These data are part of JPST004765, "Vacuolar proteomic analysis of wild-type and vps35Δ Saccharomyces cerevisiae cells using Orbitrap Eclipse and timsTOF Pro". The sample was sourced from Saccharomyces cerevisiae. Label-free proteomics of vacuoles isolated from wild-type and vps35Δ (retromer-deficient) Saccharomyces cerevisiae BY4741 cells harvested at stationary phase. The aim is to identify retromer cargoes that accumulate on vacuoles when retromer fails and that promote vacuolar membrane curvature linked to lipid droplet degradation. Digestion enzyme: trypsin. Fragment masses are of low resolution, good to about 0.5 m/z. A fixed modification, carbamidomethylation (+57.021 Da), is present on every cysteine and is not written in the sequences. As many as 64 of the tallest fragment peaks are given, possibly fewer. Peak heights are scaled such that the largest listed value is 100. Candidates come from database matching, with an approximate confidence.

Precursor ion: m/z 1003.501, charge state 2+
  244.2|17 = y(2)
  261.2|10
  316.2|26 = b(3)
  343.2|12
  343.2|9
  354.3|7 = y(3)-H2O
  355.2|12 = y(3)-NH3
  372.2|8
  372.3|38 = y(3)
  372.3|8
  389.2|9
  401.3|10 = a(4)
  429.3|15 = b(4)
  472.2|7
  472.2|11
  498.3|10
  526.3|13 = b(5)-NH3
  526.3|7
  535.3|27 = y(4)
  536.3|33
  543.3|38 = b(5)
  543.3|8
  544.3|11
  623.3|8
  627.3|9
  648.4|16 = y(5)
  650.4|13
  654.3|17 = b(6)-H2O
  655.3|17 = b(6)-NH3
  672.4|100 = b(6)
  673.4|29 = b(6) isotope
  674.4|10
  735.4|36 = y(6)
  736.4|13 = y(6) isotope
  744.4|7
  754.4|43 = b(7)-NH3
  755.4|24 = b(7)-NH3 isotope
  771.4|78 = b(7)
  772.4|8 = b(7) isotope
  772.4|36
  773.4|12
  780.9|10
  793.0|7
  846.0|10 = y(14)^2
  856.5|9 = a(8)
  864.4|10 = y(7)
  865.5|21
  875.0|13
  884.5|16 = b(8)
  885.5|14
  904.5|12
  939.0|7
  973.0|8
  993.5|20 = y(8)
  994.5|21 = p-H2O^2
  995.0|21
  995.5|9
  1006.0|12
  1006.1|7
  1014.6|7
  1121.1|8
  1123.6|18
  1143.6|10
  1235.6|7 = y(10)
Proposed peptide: SLDLNEVIEEESIYQPK (secure, 99%)
PTMs: none
Formula: C88H140N20O33
Calculated monoisotopic mass: 2004.9892 Da
Matched intensity: 62%
Bonds covered: 13 of 16
Taxon: Saccharomyces cerevisiae
Observed mass: 2004.987 Da
Specificity: one end was not made by the enzyme